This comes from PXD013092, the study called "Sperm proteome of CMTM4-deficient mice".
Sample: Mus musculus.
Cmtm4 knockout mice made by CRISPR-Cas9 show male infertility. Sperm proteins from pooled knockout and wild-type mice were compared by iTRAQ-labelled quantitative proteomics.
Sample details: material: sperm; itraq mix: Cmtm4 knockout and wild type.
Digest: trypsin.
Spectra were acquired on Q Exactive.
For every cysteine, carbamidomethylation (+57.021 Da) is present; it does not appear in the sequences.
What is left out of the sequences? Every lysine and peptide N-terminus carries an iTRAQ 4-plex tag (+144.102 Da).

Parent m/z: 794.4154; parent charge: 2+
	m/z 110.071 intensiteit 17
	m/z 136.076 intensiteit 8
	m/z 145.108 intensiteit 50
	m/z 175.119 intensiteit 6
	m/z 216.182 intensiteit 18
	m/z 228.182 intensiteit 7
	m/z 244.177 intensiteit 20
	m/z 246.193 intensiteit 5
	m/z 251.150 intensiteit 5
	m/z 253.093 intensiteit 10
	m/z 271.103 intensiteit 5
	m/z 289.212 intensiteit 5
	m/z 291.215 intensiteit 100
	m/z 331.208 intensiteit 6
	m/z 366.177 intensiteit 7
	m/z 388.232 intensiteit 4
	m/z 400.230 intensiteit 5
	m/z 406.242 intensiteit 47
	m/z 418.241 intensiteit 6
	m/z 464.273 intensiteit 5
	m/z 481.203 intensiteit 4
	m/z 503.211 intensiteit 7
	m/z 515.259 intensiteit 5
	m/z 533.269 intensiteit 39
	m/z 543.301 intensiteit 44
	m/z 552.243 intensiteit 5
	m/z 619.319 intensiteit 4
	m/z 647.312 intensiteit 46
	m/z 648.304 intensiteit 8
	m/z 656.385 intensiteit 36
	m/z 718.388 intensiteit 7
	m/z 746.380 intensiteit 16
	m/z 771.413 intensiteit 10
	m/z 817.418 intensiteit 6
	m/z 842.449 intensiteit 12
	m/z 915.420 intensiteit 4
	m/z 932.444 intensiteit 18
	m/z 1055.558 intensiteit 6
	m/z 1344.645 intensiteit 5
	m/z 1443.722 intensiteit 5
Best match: VSSDNVADLHDK 99%
Mods: only the fixed ones
Precursor error: +1.2 ppm
Explained intensity: 90%
Species: Mus musculus
Assigned peaks:
y(1)+ 291.215
y(2)+ 406.242
y(3)+ 543.301
y(4)+ 656.385
y(5)+ 771.413
y(6)+ 842.449
y(8)+ 1055.558
y(11)+ 1344.645
b(1)+ 244.177
b(2)+ 331.208
b(3)+ 418.241
b(4)+ 533.269
b(5)+ 647.312
b(6)+ 746.380
b(7)+ 817.418
b(8)+ 932.444
y(2)-H2O+ 388.232
b(3)-H2O+ 400.230
b(4)-H2O+ 515.259
b(8)-NH3+ 915.420
a(1)+ 216.182
a(5)+ 619.319
a(6)+ 718.388
int(LH) 251.150
int(HD) 253.093
int(DLH) 366.177
int(DLHD) 481.203
H immonium 110.071
intact tag 145.108